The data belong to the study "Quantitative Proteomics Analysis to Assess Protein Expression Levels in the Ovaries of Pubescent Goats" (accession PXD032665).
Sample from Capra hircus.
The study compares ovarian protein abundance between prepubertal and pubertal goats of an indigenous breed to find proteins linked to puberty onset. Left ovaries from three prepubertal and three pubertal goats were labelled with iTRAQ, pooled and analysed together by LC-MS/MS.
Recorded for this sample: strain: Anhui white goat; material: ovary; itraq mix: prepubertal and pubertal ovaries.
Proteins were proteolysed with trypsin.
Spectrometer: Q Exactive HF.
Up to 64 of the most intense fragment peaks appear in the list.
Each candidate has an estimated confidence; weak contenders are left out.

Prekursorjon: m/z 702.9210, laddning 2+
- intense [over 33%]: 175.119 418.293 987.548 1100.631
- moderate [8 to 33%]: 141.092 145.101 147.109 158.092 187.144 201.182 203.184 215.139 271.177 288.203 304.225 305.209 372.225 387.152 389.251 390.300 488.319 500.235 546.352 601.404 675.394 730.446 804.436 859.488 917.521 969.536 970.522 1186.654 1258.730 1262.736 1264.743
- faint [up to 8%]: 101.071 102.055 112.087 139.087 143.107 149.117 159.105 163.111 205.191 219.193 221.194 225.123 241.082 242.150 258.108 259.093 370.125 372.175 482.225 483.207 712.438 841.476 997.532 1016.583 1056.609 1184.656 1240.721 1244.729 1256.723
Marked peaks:
175.119 y1 +R
288.203 y2 +L
389.251 y3 +T
488.319 y4 +V
601.404 y5 +L
730.446 y6 +E
859.488 y7 +E
987.548 y8 +Q
418.293 b1 +[iTRAQ8plex]-I
546.352 b2 +Q
675.394 b3 +E
804.436 b4 +E
917.521 b5 +L
1016.583 b6 +V
158.092 y1-NH3
271.177 y2-NH3
372.225 y3-NH3
712.438 y6-H2O
841.476 y7-H2O
969.536 y8-H2O
970.522 y8-NH3
390.300 a1
187.144 int. TL-CO
215.139 int. TL
241.082 int. EE-H2O
258.108 int. QE
259.093 int. EE
372.175 int. EEL
387.152 int. QEE
500.235 int. QEEL
101.071 Q immonium
102.055 E immonium
112.087 R-NH3 immonium
Likeliest peptide: [iTRAQ8plex]-IQEELVTLR [99%]
Precursor error: -1.2 ppm
Share of listed intensity explained: 57%
Cleavages seen: 8 of 8
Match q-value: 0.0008
Neutral mass: 1403.827 Da
Residues whose order the peaks leave open: none